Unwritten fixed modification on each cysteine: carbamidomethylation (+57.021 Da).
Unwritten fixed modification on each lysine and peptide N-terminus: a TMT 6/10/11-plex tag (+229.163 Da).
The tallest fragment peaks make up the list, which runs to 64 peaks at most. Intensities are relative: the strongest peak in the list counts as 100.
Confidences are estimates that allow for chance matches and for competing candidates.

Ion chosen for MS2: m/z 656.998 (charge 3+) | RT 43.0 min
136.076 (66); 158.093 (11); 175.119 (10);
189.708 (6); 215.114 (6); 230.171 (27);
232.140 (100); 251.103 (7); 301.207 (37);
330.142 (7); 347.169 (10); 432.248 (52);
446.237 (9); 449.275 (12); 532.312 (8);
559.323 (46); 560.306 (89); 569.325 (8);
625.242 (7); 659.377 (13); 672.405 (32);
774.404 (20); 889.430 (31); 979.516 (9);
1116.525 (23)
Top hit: AMQVDDTGSYIIVDGR
Certainty: confident, 99%
Modifications: only the fixed ones
Calculated monoisotopic mass: 1967.9825 Da
Explained intensity: 95%
Backbone bonds with an ion: 13 of 15
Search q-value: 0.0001
Source protein: Collagen alpha-6(VI) chain isoform X1 (LOC100535278, A0AC58H351)
Position in protein: 2302-2317
Species: Danio rerio
Precursor neutral mass: 1967.972 Da
Fragment matches: y1 at 175.119 | y2 at 232.140 | y3 at 347.169 | y4 at 446.237 | y5 at 559.323 | y6 at 672.405 | y9 at 979.516 | b1 at 301.207 | b2 at 432.248 | b3 at 560.306 | b4 at 659.377 | b5 at 774.404 | b6 at 889.430 | y1-NH3 at 158.093 | y2-NH3 at 215.114 | y3-NH3 at 330.142 | b9-H2O at 1116.525 | a3 at 532.312 | internal SY at 251.103 | immonium Y at 136.076 | whole tag at 230.171

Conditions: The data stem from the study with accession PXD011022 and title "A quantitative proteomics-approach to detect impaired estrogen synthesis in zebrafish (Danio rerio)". The sample derives from Danio rerio. The sample: material: liver; time: 21 days exposure. Proteolysis was carried out with trypsin. Spectra from Q Exactive.